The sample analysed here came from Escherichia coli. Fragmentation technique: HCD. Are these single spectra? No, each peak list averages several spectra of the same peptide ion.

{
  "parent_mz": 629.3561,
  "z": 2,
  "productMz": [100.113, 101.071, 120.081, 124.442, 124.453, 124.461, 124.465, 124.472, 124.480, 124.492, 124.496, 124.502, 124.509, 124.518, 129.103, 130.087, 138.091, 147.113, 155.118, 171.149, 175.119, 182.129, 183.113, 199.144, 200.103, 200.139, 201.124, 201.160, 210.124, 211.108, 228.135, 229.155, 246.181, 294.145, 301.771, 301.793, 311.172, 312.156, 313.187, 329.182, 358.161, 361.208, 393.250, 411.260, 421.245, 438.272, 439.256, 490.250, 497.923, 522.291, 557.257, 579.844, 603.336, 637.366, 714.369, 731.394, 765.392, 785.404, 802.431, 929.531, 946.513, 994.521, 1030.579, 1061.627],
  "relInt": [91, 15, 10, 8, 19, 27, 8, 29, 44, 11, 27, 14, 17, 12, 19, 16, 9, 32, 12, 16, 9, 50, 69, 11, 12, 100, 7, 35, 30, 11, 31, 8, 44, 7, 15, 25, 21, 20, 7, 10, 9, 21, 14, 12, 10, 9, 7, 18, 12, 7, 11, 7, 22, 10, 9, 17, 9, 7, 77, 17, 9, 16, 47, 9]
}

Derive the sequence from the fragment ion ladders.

For precursor m/z 629.3561 and charge 2+: neutral mass 1256.698 Da.

y ions: C-terminus first, starting mass water plus a proton (19.018):
y1 147.113: +128.095 = K
y2 246.181: +99.068 = V
y3 361.208: +115.027 = D
y4 490.250: +129.042 = E
y5 603.336: +113.086 = L/I
y6 731.394: +128.058 = Q
y7 802.431: +71.037 = A
y8 929.531: +127.100 = L/I(+14.02)
y9 1030.579: +101.048 = T
Taking the last y ion from MH+ leaves 227.13 = a gap, perhaps A + R, or L/I + N, or Q + V

The b series goes from the N-terminus, and its starting value is a proton (1.007):
b2 228.135: +227.128 = a gap, perhaps A + R, or L/I + N, or Q + V
b3 329.182: +101.047 = T

Combined: [227.128]TL[Methyl]AQLEDVK. These steps give only the mass of each gap. Read L as L or I.

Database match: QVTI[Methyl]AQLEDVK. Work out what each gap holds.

227.128 = QV (calculated 227.127)
Calculated mass 1256.698 Da; observed 1256.698 Da.

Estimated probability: 0.99
Peaks accounted for: 101.07 (a1), 129.10 (y1-H2O), 130.09 (y1-NH3), 147.11 (y1), 171.15 (int(I[Methyl]A-CO)), 183.11 (int(VT-H2O)), 199.14 (int(I[Methyl]A)), 200.10 (int(AQ)), 200.14 (a2), 201.12 (int(VT)), 210.12 (b2-H2O), 211.11 (b2-NH3), 228.14 (b2), 229.16 (y2-NH3), 246.18 (y2), 311.17 (b3-H2O), 312.16 (b3-NH3), 313.19 (int(AQL)), 329.18 (b3), 358.16 (int(LED)), 361.21 (y3), 438.27 (b4-H2O), 439.26 (b4-NH3), 490.25 (y4), 603.34 (y5), 637.37 (b6-H2O), 714.37 (y6-NH3), 731.39 (y6), 785.40 (y7-NH3), 802.43 (y7), 929.53 (y8), 994.52 (b9-H2O), 1030.58 (y9)